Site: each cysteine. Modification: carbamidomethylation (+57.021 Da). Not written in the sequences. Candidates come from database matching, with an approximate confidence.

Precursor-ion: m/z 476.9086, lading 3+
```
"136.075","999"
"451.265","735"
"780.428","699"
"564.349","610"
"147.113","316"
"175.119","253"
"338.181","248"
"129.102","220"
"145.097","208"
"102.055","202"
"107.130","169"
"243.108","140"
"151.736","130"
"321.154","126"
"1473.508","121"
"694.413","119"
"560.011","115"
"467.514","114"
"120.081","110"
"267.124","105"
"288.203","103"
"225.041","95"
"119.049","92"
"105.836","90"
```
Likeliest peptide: TANQYASELIYR
How sure: 0.90
Not ruled out: none in contention
Modifications: none
Precursor error: -0.4 ppm
Matched intensity: 69%
Cleavages seen: 5 of 11
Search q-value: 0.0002
Protein: Porin (SAMN05444388_101124, A0A1M5FVJ1)
Measured neutral mass: 1427.704 Da
Residues the ladder does not order: T1-A6, S7-E8
Ion assignments: imm Y (136.075) | y3 (451.265) | y6 (780.428) | y4 (564.349) | y1 (175.119) | y2 (338.181) | a2 (145.097) | imm E (102.055) | internal NQ (243.108) | y2-NH3 (321.154)

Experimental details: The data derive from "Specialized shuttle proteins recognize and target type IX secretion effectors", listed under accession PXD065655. Sample origin: Flavobacterium johnsoniae. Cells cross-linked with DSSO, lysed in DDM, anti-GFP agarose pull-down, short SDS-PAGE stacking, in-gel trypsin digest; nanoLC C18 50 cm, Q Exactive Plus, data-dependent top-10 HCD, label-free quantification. Recorded for this sample: strain: CJ1827 (streptomycin-resistant derivative of ATCC 17061); material: cell lysate; medium: Casitone Yeast Extract (CYE); extract: anti-GFP co-immunoprecipitation after DSSO cross-linking. Proteins were subjected to digestion with trypsin. The instrument in this experiment was Q Exactive Plus. These are deconvoluted peaks, so an ion of higher charge, the precursor included, can appear at its 1+ m/z.